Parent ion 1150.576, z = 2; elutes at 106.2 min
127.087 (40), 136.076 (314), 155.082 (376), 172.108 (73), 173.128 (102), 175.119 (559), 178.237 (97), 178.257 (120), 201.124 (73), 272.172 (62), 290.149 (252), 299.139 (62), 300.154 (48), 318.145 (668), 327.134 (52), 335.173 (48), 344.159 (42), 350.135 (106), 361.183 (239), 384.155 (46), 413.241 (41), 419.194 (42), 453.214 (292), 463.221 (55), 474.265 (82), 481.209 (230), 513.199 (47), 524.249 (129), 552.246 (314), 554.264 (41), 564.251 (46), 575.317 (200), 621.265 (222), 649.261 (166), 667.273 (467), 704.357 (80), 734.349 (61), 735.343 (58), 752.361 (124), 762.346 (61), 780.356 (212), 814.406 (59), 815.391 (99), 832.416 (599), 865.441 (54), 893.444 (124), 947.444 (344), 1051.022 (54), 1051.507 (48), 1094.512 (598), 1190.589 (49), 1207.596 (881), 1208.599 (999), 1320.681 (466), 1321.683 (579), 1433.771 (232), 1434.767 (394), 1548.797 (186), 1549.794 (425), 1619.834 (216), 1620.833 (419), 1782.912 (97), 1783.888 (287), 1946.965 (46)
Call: VTPGYYADLILFDQETIADR (99%)
Formula: C105H158N24O34 | Matched intensity: 79% | Cleavages seen: 15 of 19 | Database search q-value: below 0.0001 | Observed mass: 2299.137 Da | Residues the ladder does not order: V1-T2, P3-Y6
Peak assignments:
ion	m/z
y1 +R	175.119
y2 +D	290.149
y3 +A	361.183
y4 +I	474.265
y5 +T	575.317
y6 +E	704.357
y7 +Q	832.416
y8 +D	947.444
y9 +F	1094.512
y10 +L	1207.596
y11 +I	1320.681
y12 +L	1433.771
y13 +D	1548.797
y14 +A	1619.834
b2 +VT	201.124
b7	752.361
y3-NH3	344.159
y7-H2O	814.406
y7-NH3	815.391
b7-H2O	734.349
a2	173.128
PG-CO internal	127.087
PG internal	155.082
YY-CO internal	299.139
ADL internal	300.154
PGY internal	318.145
YY internal	327.134
YAD internal	350.135
GYY internal	384.155
ADLI internal	413.241
TPGY internal	419.194
YADL internal	463.221
PGYY internal	481.209
YYAD internal	513.199
PGYYA internal	552.246
PGYYAD internal	667.273
Y immonium	136.076
y10 13C	1208.599
y11 13C	1321.683
y12 13C	1434.767
y14 13C	1620.833

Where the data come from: The sample derives from Moorella thermoacetica ATCC 39073. Experimental condition: strain: ATCC 39073. Enzyme used for proteolysis: trypsin. Fragmentation by HCD; spectra measured on Orbitrap Fusion Lumos.